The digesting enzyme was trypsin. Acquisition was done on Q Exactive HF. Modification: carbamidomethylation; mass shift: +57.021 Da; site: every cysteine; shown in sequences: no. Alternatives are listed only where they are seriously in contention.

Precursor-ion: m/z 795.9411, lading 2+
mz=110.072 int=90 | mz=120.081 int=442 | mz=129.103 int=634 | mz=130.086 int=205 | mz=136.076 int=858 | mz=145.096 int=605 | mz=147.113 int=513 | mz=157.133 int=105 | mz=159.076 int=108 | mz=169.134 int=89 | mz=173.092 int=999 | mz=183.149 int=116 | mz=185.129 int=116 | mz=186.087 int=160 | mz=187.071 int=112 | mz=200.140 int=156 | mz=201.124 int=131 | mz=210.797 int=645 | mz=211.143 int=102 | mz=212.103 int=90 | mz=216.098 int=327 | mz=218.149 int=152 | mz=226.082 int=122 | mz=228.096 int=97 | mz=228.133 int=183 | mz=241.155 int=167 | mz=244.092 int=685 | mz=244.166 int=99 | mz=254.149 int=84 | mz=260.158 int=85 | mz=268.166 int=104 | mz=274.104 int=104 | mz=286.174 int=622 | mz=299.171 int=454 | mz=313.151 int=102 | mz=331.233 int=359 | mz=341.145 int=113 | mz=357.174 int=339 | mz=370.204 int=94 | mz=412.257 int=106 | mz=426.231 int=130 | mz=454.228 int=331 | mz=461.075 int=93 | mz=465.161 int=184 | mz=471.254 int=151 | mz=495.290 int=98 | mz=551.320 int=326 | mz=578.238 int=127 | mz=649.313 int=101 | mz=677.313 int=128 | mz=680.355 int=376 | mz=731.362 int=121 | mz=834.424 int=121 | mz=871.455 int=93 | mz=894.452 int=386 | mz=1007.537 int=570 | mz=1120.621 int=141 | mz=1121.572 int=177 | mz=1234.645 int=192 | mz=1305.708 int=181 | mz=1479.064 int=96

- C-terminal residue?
  Lysine, symbol K.

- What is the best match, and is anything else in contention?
  TAIANILVDEGYIAK (very high, 99%)

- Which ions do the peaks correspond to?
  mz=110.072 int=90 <?> | mz=120.081 int=442 <?> | mz=129.103 int=634 <y1-H2O> | mz=130.086 int=205 <y1-NH3> | mz=136.076 int=858 <imm(Y)> | mz=145.096 int=605 <a2> | mz=147.113 int=513 <y1> | mz=157.133 int=105 <int. AI-CO> | mz=159.076 int=108 <int. EG-CO> | mz=169.134 int=89 <?> | mz=173.092 int=999 <b2> | mz=183.149 int=116 <?> | mz=185.129 int=116 <int. AI> | mz=186.087 int=160 <int. AN> | mz=187.071 int=112 <int. EG> | mz=200.140 int=156 <y2-H2O> | mz=201.124 int=131 <y2-NH3> | mz=210.797 int=645 <?> | mz=211.143 int=102 <?> | mz=212.103 int=90 <?> | mz=216.098 int=327 <?> | mz=218.149 int=152 <y2> | mz=226.082 int=122 <?> | mz=228.096 int=97 <?> | mz=228.133 int=183 <int. NI> | mz=241.155 int=167 <?> | mz=244.092 int=685 <?> | mz=244.166 int=99 <?> | mz=254.149 int=84 <?> | mz=260.158 int=85 <?> | mz=268.166 int=104 <b3-H2O> | mz=274.104 int=104 <?> | mz=286.174 int=622 <b3> | mz=299.171 int=454 <int. IAN> | mz=313.151 int=102 <?> | mz=331.233 int=359 <y3> | mz=341.145 int=113 <?> | mz=357.174 int=339 <?> | mz=370.204 int=94 <int. AIAN> | mz=412.257 int=106 <int. IANI> | mz=426.231 int=130 <?> | mz=454.228 int=331 <b5-NH3> | mz=461.075 int=93 <?> | mz=465.161 int=184 <int. DEGY> | mz=471.254 int=151 <b5> | mz=495.290 int=98 <?> | mz=551.320 int=326 <y5> | mz=578.238 int=127 <?> | mz=649.313 int=101 <?> | mz=677.313 int=128 <?> | mz=680.355 int=376 <y6> | mz=731.362 int=121 <?> | mz=834.424 int=121 <?> | mz=871.455 int=93 <?> | mz=894.452 int=386 <y8> | mz=1007.537 int=570 <y9> | mz=1120.621 int=141 <y10> | mz=1121.572 int=177 <?> | mz=1234.645 int=192 <?> | mz=1305.708 int=181 <y12> | mz=1479.064 int=96 <?>